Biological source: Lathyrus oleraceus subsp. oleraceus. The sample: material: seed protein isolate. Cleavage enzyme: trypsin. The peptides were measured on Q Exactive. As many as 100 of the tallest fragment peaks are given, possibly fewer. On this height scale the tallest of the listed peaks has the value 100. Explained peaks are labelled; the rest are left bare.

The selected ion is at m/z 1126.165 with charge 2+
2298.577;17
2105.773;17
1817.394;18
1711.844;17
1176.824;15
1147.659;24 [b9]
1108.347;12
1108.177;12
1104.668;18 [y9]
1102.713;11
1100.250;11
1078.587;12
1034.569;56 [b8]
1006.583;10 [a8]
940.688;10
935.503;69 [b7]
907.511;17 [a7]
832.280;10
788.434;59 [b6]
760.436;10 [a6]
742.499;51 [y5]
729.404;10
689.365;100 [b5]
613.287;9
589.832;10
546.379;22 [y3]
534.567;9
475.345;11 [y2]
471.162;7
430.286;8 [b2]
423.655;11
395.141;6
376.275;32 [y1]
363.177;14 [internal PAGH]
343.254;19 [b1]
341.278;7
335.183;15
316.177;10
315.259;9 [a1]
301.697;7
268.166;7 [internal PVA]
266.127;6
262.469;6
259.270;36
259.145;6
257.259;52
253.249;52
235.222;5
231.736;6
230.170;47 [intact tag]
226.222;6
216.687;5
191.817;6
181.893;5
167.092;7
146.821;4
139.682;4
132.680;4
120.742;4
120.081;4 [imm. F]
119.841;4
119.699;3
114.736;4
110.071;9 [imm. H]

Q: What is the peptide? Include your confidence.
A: [TMT6plex]-LSSGDVFVIPAGHPVAVK[TMT6plex]
Probability correct: 99%